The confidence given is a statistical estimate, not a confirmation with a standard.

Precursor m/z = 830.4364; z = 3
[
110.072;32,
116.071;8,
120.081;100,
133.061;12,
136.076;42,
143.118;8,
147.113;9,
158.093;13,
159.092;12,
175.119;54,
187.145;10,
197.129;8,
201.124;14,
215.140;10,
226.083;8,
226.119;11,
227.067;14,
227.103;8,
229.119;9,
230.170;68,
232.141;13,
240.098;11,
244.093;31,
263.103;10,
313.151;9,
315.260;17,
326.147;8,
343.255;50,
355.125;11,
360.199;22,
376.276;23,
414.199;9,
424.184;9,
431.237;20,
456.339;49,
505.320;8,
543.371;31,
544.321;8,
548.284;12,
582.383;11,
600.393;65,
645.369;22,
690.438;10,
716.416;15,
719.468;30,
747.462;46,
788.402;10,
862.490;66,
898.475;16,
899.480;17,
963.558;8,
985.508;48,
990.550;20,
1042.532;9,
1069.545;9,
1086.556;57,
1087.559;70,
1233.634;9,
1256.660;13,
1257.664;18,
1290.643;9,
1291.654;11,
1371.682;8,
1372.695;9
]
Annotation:
175.119  y1 +R
360.199  y3 +GQ
431.237  y4 +A
544.321  y5 +L
645.369  y6 +T
898.475  y9 +N(-17.03)GV
985.508  y10 +S
1086.556  y11 +T
1256.660  y13 +GL
1371.682  y14 +D
343.255  b1 +(+229.16)-L
456.339  b2 +I
543.371  b3 +S
600.393  b4 +G
747.462  b5 +F
862.490  b6 +D
990.550  b7 +Q
1233.634  b9 +QD
158.093  y1-NH3
582.383  b4-H2O
315.260  a1
719.468  a5
187.145  LT-CO internal
197.129  LT-H2O internal
201.124  IS internal
215.140  LT internal
244.093  DQ internal
263.103  FD internal
414.199  QDGL internal
120.081  immonium F
230.170  whole tag
899.480  y9 13C
1087.559  y11 13C
1257.664  y13 13C
1372.695  y14 13C
Assignment: (+229.16)-LISGFDQQDGLTSN(-17.03)GVTLAGQR
Probability: 70%
Observed mass: 2488.287 Da

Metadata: The sample material stems from Drosophila melanogaster. iPOND (isolation of proteins on nascent DNA) coupled to TMT quantitative proteomics was used to identify replication fork-associated proteins in post-MZT Drosophila embryos and cultured S2 cells. EdU pulse-labelled samples were compared with thymidine chase controls across biological replicates multiplexed in one TMT experiment per system. The proteins underwent trypsin digestion. Fragmentation method: HCD.